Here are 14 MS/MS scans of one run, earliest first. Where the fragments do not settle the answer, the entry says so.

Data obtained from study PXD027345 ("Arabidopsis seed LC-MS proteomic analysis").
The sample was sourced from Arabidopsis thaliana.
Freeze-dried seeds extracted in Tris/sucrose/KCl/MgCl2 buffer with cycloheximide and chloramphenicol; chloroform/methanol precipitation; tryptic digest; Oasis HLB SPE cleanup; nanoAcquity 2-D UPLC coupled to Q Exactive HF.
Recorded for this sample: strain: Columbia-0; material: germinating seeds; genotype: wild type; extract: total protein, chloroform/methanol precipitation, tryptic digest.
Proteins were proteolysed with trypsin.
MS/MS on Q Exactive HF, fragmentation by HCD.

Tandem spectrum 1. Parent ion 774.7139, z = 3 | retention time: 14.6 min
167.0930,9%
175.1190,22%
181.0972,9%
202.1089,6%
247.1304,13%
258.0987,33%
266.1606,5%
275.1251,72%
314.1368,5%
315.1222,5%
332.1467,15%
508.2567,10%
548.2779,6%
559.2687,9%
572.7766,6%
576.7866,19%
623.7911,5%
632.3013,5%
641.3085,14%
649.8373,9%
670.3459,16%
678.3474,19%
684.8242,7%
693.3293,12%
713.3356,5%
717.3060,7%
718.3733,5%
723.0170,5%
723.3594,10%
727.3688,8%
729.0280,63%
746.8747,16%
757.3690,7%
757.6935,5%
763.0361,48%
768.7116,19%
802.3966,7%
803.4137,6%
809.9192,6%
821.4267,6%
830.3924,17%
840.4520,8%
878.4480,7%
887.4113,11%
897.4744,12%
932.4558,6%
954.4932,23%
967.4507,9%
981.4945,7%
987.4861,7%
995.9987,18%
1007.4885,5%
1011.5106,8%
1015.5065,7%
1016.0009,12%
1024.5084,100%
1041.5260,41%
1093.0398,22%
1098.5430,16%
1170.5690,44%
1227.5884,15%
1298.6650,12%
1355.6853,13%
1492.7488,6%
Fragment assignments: y19^2 1024.5084, b2 275.1251, y20^3 729.0280, y12 1170.5690, y11 1041.5260, y10 954.4932, y20^2 1093.0398, y1 175.1190, y13^2 678.3474, parent-18^3 768.7116, b9^2 576.7866, y18^2 995.9987, b7 830.3924, y6 670.3459, y14^2 746.8747, b3 332.1467, b10^2 641.3085, a2 247.1304, y13 1355.6853, y19-17^2 1016.0009, y9 897.4744, b8 967.4507, y8 840.4520, y18-17^2 987.4861, y19-18^2 1015.5065, b6 717.3060, b11^2 684.8242, a7 802.3966, y15^2 803.4137, y14 1492.7488, b3-18 314.1368, b10-18^2 632.3013, b12^2 713.3356
Candidates:
* HHGQEQLHK[+57.0215]ESGGGLGGMLHR, 0.40
* HHGQEQLHKESGGGLGGMLH[+57.0215]R, 0.25
* HHGQEQLHKE[+57.0215]SGGGLGGMLHR, 0.05
Same sequence; the site is what is uncertain.

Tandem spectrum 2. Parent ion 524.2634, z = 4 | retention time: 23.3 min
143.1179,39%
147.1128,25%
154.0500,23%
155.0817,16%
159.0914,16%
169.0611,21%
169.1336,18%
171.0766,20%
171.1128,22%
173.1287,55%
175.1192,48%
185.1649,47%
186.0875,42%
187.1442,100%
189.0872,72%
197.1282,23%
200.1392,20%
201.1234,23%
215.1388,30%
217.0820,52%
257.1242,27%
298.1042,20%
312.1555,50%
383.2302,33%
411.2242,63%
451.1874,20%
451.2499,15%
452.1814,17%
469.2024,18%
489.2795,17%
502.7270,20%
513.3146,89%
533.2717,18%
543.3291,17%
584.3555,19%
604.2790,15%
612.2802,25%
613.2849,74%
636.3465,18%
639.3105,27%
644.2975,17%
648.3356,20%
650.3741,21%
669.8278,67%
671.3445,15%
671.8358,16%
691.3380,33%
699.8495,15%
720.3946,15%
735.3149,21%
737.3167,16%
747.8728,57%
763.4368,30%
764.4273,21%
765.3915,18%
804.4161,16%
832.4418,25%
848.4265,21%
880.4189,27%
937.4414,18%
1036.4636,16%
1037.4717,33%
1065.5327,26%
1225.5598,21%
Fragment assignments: nothing assigned
Candidates: no confident match

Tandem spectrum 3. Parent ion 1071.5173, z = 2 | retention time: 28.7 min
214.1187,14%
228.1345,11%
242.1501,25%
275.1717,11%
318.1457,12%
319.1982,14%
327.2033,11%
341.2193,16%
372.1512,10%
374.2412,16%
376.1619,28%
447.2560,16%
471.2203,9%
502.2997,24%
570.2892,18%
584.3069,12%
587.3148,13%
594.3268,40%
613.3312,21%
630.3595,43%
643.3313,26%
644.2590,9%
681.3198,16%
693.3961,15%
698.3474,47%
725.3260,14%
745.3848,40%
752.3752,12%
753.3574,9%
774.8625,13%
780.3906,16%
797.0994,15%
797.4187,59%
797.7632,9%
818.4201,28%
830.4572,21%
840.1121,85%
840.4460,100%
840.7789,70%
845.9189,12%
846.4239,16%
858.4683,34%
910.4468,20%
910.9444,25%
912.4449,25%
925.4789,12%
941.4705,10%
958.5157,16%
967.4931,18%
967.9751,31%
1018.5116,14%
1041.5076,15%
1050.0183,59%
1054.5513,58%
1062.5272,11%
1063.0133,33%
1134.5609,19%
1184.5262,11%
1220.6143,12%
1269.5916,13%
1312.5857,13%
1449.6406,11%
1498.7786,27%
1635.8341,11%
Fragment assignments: y5 594.3268, parent-17^2 1063.0133, y17-17^2 967.9751, b3 376.1619, y14^2 818.4201, y13 1498.7786, y16^2 912.4449, y7 830.4572, y8 958.5157, y4 447.2560, y6 693.3961, y3 319.1982, b12^2 725.3260, b11 1312.5857, b13^2 774.8625, b12 1449.6406, b10 1184.5262, y14 1635.8341, b5 644.2590
Candidates:
* [+43.0058]-FQGMHGQQQVQHVFQTAK, 0.45

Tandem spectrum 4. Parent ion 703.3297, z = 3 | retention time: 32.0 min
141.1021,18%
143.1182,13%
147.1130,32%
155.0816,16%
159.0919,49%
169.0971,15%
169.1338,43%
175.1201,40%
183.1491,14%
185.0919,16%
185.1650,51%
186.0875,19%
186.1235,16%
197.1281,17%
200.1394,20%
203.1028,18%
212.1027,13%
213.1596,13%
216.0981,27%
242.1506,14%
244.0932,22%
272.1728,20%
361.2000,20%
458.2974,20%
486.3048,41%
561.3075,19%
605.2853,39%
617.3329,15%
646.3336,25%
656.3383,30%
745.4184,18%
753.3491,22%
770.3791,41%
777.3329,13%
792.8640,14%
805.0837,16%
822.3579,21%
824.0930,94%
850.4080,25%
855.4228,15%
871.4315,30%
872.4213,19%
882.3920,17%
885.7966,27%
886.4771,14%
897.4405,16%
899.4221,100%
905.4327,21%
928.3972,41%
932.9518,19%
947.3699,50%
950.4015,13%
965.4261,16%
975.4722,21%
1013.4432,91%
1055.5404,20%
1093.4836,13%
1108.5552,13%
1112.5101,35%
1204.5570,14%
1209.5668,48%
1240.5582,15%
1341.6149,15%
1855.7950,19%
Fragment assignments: y1 147.1130, y8-18 872.4213, b2 203.1028, b2-18 185.0919, y2-18 186.1235, y16^2 792.8640, y7 777.3329
Candidates:
* TTFDGPN[+0.9840]GDGPVGLHMSSMGK picked at isotope +2, 0.35
* TTFDGPNGDGPVGLHMSSMGK picked at isotope +3, 0.25
Deamidation and a 13C precursor both add about 1 Da.

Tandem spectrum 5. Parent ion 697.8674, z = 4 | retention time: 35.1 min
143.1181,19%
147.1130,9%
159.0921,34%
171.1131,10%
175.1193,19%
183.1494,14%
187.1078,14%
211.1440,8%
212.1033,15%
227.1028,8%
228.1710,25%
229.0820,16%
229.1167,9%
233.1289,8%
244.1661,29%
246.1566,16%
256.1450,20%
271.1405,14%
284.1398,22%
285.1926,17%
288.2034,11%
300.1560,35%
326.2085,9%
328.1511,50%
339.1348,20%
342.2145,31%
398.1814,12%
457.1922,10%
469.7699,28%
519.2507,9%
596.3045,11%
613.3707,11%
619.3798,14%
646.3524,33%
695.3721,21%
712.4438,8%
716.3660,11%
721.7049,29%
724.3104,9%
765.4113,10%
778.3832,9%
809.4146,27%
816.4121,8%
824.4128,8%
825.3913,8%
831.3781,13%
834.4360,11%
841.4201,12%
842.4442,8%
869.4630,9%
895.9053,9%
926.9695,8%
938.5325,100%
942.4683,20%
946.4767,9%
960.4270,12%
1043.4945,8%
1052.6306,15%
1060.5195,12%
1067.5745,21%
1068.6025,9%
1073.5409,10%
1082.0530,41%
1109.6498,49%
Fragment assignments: y20^2 1082.0530, imm W 159.0921, y6 646.3524, b3 342.2145, y20^3 721.7049, y7 809.4146, b2 228.1710, y1 175.1193, y2 246.1566, int NPW 398.1814, y9 1060.5195, y20-17^2 1073.5409, y14^2 765.4113, y8 946.4767, y16^2 869.4630, y17^2 926.9695, b2-17 211.1440, y9-17 1043.4945
Candidates:
* VKNPWPNVDAHSGVLLNHYGLTEAR picked at isotope +1, 0.99
PTMs: none

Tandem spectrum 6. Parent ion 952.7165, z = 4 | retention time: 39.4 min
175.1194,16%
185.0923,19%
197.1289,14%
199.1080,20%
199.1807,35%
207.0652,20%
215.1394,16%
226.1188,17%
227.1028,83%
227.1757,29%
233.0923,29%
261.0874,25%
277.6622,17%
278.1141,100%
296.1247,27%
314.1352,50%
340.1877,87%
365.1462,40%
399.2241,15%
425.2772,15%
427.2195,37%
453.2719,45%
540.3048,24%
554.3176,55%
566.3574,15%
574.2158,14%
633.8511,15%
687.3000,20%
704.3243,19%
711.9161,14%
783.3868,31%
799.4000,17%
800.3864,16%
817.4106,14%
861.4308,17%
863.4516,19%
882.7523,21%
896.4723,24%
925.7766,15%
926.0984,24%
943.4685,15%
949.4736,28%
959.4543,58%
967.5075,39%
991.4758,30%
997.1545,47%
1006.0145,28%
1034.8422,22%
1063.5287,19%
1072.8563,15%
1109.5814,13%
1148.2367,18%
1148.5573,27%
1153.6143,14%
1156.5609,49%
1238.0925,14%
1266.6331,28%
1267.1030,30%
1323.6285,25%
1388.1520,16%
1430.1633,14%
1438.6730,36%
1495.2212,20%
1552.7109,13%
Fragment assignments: b2 278.1141, int PEI 340.1877, int PE 227.1028, y26^3 959.4543, y4 554.3176, int SPE 314.1352, y21^2 1156.5609, y27^3 997.1545, int PEII 453.2719, b3 365.1462, y8 967.5075, int SPEI 427.2195, y26^2 1438.6730, int II-28 199.1807, y6 783.3868, int II 227.1757, y18^2 1006.0145, y17^2 949.4736, int SPE-18 296.1247, b2-17 261.0874, y24^2 1323.6285, y7 896.4723, y28^3 1034.8422, y24^3 882.7523, int PE-28 199.1080, b6-17 687.3000, y27^2 1495.2212, y19^2 1063.5287, b6 704.3243, y15^2 863.4516, int SP 185.0923, y14^2 799.4000, y4^2 277.6622, y25^2 1388.1520, int IT 215.1394, b7-17 800.3864, y25^3 925.7766, y11^2 633.8511, int PEIII 566.3574, y10 1153.6143, b5-17 574.2158, y22^2 1238.0925, b7 817.4106, y26-17^2 1430.1633, int IT-18 197.1289
Candidates:
* YNSPEIIITENGYGEDLGDKDTDLSVALNDHNRK picked at isotope +2, 0.99
PTMs: none

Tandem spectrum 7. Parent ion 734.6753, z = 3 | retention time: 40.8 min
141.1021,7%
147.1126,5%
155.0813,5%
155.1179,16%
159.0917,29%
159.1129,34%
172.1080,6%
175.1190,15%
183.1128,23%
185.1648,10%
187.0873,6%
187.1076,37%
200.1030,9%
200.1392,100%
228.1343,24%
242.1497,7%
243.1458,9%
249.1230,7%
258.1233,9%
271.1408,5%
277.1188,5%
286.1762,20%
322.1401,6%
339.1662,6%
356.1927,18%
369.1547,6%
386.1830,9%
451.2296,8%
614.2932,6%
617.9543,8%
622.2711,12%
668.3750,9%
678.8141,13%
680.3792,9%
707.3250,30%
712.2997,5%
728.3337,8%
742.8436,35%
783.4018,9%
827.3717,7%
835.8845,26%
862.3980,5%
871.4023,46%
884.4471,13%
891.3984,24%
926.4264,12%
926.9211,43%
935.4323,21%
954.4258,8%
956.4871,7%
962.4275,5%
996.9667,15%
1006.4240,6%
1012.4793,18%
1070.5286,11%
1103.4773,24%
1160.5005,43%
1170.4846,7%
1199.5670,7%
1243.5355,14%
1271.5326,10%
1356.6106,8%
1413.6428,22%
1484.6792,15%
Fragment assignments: nothing assigned
Candidates: unidentified

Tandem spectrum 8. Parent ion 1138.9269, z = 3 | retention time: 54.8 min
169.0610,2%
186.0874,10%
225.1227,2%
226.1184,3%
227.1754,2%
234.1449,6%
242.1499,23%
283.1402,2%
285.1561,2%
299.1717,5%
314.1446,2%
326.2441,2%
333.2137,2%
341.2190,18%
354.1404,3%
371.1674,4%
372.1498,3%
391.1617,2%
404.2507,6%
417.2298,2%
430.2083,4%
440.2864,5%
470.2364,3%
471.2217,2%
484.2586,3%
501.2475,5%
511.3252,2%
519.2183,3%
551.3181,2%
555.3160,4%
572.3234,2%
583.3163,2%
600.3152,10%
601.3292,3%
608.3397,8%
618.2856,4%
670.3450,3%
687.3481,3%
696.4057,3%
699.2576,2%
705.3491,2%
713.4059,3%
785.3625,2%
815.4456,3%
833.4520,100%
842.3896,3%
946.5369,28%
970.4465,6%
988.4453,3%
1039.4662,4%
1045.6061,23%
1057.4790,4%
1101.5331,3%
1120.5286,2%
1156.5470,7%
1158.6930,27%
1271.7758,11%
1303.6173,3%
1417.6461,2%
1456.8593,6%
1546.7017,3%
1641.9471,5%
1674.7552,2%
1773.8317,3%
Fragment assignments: y8 833.4520, y9 946.5369, y11 1158.6930, y10 1045.6061, b2 242.1499, b3 341.2190, y12 1271.7758, int PQGFAV 600.3152, int GQ 186.0874, y6 608.3397, b11 1156.5470, b9 970.4465, y4 404.2507, y2 234.1449, y14 1456.8593, b4 440.2864, int PQGFA 501.2475, int GQI 299.1717, y16 1641.9471, b10 1057.4790, int GQGQ 371.1674, int PQGF 430.2083, b5 555.3160, b10-18 1039.4662, b6 670.3450, int FNEQ 519.2183, y8-18 815.4456, b12 1303.6173, b16 1773.8317, int PQ 226.1184, int NEQ 372.1498, int NEQ-18 354.1404, b8 842.3896, b14 1546.7017, y3 333.2137, y8^2 417.2298, int QVG 285.1561, int PQG 283.1402, int IIV 326.2441, y5 551.3181, b15 1674.7552, b2-17 225.1227, int II 227.1754, int QGQ 314.1446, int NEQV 471.2217, b7 785.3625, int FNE 391.1617
Candidates:
* IQVVDDN[+0.9840]GQSVFNEQVGQGQIIVIPQGFAVSK, 0.98
PTMs: deamidation on N7

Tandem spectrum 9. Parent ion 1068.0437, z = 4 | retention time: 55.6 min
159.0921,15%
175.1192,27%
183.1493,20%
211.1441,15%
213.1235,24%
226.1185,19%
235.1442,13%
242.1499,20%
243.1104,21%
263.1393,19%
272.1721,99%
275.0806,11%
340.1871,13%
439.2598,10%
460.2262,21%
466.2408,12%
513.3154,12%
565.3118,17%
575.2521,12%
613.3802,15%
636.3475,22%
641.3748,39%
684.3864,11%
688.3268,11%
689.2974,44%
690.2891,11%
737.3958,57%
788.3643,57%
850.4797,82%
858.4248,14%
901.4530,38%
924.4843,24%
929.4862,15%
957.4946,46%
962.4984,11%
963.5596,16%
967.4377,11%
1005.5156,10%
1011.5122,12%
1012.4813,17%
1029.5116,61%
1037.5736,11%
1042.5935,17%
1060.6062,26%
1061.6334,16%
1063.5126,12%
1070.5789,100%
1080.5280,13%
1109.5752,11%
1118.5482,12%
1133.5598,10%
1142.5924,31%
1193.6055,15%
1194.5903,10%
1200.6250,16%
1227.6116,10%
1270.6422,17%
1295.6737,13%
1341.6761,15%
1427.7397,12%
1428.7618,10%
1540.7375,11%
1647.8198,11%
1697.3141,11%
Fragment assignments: b10 1070.5789, y9 1029.5116, y7 788.3643, b9 957.4946, y6 689.2974, y8 901.4530, y10 1142.5924, y1 175.1192, y4 460.2262, int QN 243.1104, int QI 242.1499, int LP-28 183.1493, int PQ 226.1185, b5-17^2 263.1393, y9-17 1012.4813, y11 1270.6422, imm W 159.0921, int LP 211.1441, y12 1341.6761, b8 858.4248, y5 575.2521, y30-17^2 1647.8198
Candidates:
* GSIRQNAMVLPQWNANANAILYVTDGEAQIQIVNDNGNR picked at isotope +1, 0.70
* GSIRQNAMVLPQWNANAN[+0.9840]AILYVTDGEAQIQIVNDNGNR, 0.05
* GSIRQNAMVLPQWNAN[+0.9840]ANAILYVTDGEAQIQIVNDNGNR, 0.05
* GSIRQNAMVLPQWN[+0.9840]ANANAILYVTDGEAQIQIVNDNGNR, 0.05
Deamidation and a 13C precursor both add about 1 Da.

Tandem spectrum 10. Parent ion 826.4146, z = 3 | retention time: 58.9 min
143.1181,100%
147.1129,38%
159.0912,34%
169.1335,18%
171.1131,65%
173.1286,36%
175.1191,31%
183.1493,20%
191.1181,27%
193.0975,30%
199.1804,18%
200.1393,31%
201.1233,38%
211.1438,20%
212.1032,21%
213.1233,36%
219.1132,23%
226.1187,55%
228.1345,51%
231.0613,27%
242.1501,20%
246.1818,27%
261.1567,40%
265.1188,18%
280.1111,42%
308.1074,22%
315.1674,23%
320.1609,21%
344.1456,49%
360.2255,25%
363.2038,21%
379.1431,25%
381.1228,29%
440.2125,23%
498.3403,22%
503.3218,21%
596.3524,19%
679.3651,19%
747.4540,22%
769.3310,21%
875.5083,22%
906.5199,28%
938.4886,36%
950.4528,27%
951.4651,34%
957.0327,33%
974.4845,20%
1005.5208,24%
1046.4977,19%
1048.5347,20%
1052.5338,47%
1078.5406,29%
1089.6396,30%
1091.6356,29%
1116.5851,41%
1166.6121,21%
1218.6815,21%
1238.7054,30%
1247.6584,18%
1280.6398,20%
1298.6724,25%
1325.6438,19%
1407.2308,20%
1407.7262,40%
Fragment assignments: b3 344.1456, y11 1407.7262, y2 261.1567, y1 147.1129, imm W 159.0912, b2 231.0613, y3 360.2255
Candidates:
* DDILADFYNKWQDDYLVVNK picked at isotope +3, 0.60

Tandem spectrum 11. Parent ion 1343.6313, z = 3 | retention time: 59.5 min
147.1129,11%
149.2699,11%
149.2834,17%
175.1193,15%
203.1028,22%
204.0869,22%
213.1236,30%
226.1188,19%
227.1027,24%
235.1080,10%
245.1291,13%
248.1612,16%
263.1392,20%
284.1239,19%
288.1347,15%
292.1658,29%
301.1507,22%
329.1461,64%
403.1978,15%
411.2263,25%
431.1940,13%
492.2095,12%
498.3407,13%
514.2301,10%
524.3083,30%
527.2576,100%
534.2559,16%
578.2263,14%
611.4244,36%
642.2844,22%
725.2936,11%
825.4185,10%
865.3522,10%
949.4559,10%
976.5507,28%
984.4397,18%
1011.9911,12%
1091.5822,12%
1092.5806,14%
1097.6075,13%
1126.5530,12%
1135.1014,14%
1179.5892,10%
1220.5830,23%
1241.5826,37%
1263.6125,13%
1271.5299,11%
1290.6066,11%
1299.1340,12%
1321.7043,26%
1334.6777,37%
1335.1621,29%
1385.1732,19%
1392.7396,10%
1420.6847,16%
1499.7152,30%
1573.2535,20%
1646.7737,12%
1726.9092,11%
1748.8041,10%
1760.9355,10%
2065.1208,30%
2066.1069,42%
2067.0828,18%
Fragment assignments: y34^3 1241.5826, y4 524.3083, y28^2 1499.7152, y3 411.2263, y29^2 1573.2535, y25^2 1385.1732, int PEG 284.1239, y26^2 1420.6847, y2 248.1612, b3-18 288.1347, b4 403.1978, int PEGFM[+15.9949] 578.2263, int FPEG 431.1940, y22^2 1263.6125, y30^2 1646.7737, y18^2 1011.9911, y23^2 1299.1340, y1 147.1129, int PEGFM[+15.9949]F 725.2936, y23-17^2 1290.6066, y32^2 1748.8041, y6 825.4185, b5-18 514.2301, y10 1179.5892, b8-18 865.3522
Candidates:
* ASFPEGFM[+15.9949]FGTATAAFQVEGAVNEGC[+57.0215]RGPSLWDIYTK picked at isotope +1, 0.90
PTMs: oxidation on M8 and carbamidomethylation on C26

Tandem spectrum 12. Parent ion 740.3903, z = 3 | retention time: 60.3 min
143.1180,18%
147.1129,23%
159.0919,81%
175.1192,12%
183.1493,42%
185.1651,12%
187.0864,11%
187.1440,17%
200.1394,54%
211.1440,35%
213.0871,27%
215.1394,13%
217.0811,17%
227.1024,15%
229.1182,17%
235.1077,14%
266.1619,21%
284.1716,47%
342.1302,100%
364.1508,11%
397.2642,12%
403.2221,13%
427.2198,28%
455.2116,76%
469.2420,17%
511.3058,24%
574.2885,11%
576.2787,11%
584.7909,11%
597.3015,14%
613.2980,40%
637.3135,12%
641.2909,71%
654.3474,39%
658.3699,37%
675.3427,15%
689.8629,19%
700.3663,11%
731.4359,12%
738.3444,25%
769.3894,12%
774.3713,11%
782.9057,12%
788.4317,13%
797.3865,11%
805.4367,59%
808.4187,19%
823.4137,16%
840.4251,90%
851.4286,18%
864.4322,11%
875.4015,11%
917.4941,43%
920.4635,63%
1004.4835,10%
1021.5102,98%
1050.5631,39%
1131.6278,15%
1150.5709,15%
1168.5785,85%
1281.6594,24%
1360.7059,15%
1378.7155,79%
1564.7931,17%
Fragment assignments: int PDE 342.1302, y8 1021.5102, b7 840.4251, y9 1168.5785, imm W 159.0919, y11 1378.7155, int PDEI 455.2116, int PDEIW 641.2909, y7 920.4635, y6 805.4367, b2 200.1394, y2 284.1716, int PL-28 183.1493, b9 1050.5631, b6 654.3474, y5 658.3699, int PL 211.1440, int PD 213.0871, int PDEIWP 738.3444, y10 1281.6594, y1 147.1129, y2-18 266.1619, y11^2 689.8629, int TD 217.0811, b8^2 469.2420, y12 1564.7931, y11-18 1360.7059, y9-18 1150.5709, y6^2 403.2221, b6-17 637.3135, y12^2 782.9057, int FTD 364.1508, y9-17^2 576.2787, int PLFTD 574.2885, y9^2 584.7909, y8-17 1004.4835
Candidates:
* AKPDEIWPLFTDFFNIHK picked at isotope +1, 0.50
* AKPDEIWPLFTDFFNLHK picked at isotope +1, 0.50
Mass alone cannot separate the I and L versions.

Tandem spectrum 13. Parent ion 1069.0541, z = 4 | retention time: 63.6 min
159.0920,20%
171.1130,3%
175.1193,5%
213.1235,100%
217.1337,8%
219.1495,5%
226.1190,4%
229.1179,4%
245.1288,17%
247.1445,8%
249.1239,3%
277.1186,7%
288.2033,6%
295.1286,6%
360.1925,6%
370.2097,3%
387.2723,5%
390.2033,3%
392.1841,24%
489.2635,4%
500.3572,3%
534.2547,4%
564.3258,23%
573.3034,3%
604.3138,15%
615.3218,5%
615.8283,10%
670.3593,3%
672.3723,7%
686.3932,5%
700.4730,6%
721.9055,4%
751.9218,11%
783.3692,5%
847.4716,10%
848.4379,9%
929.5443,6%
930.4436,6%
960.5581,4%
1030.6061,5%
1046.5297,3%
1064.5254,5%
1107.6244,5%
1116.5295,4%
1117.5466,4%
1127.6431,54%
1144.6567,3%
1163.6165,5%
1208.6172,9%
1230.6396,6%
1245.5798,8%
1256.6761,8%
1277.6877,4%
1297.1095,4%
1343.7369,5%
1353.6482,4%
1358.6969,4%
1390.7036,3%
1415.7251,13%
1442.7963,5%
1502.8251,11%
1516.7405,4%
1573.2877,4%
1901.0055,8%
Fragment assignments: y10 1127.6431, y10^2 564.3258, imm W 159.0920, b25^2 1415.7251, b11^2 615.8283, y11 1256.6761, b17 1901.0055, b12^2 672.3723, y8 929.5443, b6^2 360.1925, y6 700.4730, b11 1230.6396, y2 288.2033, b21^2 1163.6165, int PKEAFL 686.3932, y1 175.1193, y3 387.2723, b12 1343.7369, b13 1442.7963, b27^2 1573.2877, b13^2 721.9055, int PKEAF 573.3034, b9 1046.5297, y4 500.3572, int FLE 390.2033
Candidates:
* AYTQRVEPTLALVESELPKEAFLEDWEPTNDSLLVIR picked at isotope +1, 0.99
PTMs: none

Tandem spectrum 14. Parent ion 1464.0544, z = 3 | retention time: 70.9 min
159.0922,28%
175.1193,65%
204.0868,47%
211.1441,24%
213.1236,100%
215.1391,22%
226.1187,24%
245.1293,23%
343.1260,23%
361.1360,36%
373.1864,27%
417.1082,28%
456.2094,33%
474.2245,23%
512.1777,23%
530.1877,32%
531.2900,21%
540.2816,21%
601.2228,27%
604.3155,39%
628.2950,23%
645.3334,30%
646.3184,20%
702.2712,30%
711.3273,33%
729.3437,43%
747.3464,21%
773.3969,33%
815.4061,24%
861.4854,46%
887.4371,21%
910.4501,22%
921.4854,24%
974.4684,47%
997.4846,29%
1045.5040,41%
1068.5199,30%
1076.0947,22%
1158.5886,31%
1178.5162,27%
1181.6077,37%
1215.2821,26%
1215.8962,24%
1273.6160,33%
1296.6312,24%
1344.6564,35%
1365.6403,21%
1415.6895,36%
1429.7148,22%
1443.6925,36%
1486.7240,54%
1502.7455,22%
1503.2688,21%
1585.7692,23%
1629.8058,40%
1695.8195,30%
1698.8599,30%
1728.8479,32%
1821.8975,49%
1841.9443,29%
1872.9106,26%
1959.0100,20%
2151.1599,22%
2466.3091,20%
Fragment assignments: y1 175.1193, y32^2 1821.8975, b8-18 729.3437, y14 1629.8058, y10 1181.6077, y12 1443.6925, b4 361.1360, y6 773.3969, b5-18 456.2094, y15 1728.8479, y9 1068.5199, y5 645.3334, b16 1695.8195, y8 997.4846, y16 1841.9443, imm W 159.0922, b35^2 1872.9106, int PL 211.1441, y14^2 815.4061, y16^2 921.4854, y11 1296.6312, b5 474.2245, b4-18 343.1260, b7-18 628.2950, y26^2 1502.7455, y7 910.4501, y19 2151.1599, y19^2 1076.0947, int TI 215.1391, y4 531.2900, b8 747.3464
Candidates:
* SGDTIATTPGVAQWFYNDGQQ[+0.9840]PLVIVSVFDLASHQNQLDR picked at isotope +1, 0.35
* SGDTIATTPGVAQ[+0.9840]WFYN[+0.9840]DGQQPLVIVSVFDLASHQNQLDR, 0.25
* SGDTIATTPGVAQ[+0.9840]WFYNDGQQ[+0.9840]PLVIVSVFDLASHQNQLDR, 0.10
* SGDTIATTPGVAQ[+0.9840]WFYNDGQ[+0.9840]QPLVIVSVFDLASHQNQLDR, 0.10